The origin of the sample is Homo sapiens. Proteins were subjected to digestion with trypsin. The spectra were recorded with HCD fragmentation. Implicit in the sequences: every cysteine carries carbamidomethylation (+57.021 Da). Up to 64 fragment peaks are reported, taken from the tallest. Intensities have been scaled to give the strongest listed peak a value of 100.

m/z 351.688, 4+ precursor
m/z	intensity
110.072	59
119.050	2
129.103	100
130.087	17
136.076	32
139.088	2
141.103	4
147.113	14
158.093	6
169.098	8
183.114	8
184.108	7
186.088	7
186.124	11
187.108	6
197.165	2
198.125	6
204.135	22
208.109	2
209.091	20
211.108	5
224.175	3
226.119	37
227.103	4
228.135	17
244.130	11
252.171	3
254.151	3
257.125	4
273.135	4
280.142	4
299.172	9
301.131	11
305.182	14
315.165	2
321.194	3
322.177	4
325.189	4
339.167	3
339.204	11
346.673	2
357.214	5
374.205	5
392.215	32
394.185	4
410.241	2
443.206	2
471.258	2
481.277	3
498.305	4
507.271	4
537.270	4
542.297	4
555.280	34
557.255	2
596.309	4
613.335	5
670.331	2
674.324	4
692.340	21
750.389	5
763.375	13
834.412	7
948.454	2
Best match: VDKLNAAHYSTGK, 0.99
PTMs: none; Molecular formula: C61H98N18O20; Calculated monoisotopic mass: 1402.7205 Da; Protein match: RING-type E3 ubiquitin-protein ligase PPIL2 (PPIL2, Q13356); Neutral mass: 1402.723 Da; Stretches of unproven order: V1-L4
Peaks accounted for: 110.072 -> imm(H), 129.103 -> y1-H2O+, 130.087 -> y1-NH3+, 136.076 -> imm(Y), 147.113 -> y1+, 158.093 -> NA-CO internal, 186.088 -> NA internal, 186.124 -> y2-H2O+, 187.108 -> a2+, 204.135 -> y2+, 228.135 -> LN internal, 244.130 -> DK internal, 257.125 -> NAA internal, 273.135 -> HY-CO internal, 280.142 -> AAH internal, 299.172 -> LNA internal, 301.131 -> HY internal, 305.182 -> y3+, 325.189 -> b3-H2O+, 346.673 -> y6++, 357.214 -> DKL internal, 374.205 -> y4-H2O+, 392.215 -> y4+, 394.185 -> NAAH internal, 443.206 -> AAHY internal, 471.258 -> DKLN internal, 537.270 -> y5-H2O+, 555.280 -> y5+, 674.324 -> y6-H2O+, 692.340 -> y6+, 763.375 -> y7+, 834.412 -> y8+, 948.454 -> y9+